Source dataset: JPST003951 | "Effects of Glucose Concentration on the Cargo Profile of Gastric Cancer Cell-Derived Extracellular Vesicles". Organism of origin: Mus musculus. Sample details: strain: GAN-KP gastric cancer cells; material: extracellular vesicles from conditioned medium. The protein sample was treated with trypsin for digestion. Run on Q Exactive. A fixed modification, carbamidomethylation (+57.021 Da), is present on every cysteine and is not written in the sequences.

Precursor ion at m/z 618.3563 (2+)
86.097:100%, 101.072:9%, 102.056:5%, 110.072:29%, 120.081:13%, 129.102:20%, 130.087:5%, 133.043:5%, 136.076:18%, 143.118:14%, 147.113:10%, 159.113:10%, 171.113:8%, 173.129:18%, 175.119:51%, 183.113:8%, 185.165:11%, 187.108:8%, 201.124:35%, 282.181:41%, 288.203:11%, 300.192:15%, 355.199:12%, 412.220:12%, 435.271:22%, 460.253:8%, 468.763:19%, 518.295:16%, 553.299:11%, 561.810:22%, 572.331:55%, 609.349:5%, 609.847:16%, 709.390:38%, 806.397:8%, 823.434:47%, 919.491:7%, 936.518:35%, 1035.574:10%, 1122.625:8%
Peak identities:
m/z 175.119: y1 +R
m/z 288.203: y2 +I
m/z 435.271: y3 +F
m/z 572.331: y4 +H
m/z 709.390: y5 +H
m/z 355.199: y5++
m/z 823.434: y6 +N
m/z 412.220: y6++
m/z 936.518: y7 +L
m/z 468.763: y7++
m/z 518.295: y8++ +V
m/z 1122.625: y9 +S
m/z 561.810: y9++
m/z 201.124: b2 +LS
m/z 300.192: b3 +V
m/z 919.491: y7-NH3
m/z 460.253: y7-NH3++
m/z 553.299: y9-NH3++
m/z 183.113: b2-H2O
m/z 282.181: b3-H2O
m/z 173.129: a2
m/z 609.349: prec-H2O++
m/z 609.847: prec-NH3++
m/z 159.113: int SV-CO
m/z 187.108: int SV
m/z 86.097: L/I immonium
m/z 110.072: H immonium
m/z 120.081: F immonium
Suggested sequence: LSVLNHHFIR - 99%
Chemical formula: C57H90N18O13; Mass error: +3.7 ppm; Explained intensity: 85%; From protein: GPI inositol-deacylase (Pgap1, Q3UUQ7); Protein positions: 318-327; Protein's organism: Mus musculus; Precursor neutral mass: 1234.698 Da; Residues whose order the peaks leave open: none